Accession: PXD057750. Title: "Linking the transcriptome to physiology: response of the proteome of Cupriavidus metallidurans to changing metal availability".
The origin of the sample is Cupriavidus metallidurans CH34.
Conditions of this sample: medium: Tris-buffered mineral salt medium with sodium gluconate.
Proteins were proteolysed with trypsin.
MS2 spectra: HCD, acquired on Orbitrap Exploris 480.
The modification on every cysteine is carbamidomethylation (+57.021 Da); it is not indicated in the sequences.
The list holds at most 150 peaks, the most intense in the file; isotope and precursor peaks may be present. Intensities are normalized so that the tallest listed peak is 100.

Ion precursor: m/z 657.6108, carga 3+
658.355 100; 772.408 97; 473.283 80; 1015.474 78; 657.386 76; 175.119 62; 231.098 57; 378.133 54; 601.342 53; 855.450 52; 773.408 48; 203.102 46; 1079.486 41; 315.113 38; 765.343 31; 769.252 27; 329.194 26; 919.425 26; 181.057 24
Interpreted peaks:
- 175.119: y1+
- 473.283: y4+
- 601.342: y5+
- 772.408: y7+
- 231.098: b2+
- 378.133: b3+
- 855.450: y8-CH4SO+
- 1015.474: y9-CH4SO+
- 203.102: a2+
- 315.113: internal PGC
- 773.408: y7+ M+1
Peptide call: TEM(+15.99)PGCSLCM(+15.99)GNQAQVR
Match probability: 0.99
Modifications: oxidation on M3 and oxidation on M10
Molecular formula: C75H127N25O29S4
Precursor mass error: -0.4 ppm
Explained intensity: 65%
Bonds covered: 6 of 16
Protein's organism: Cupriavidus metallidurans
Order not fixed by the main ion series: T1-E2, P4-M10, G11-N12, A14-V16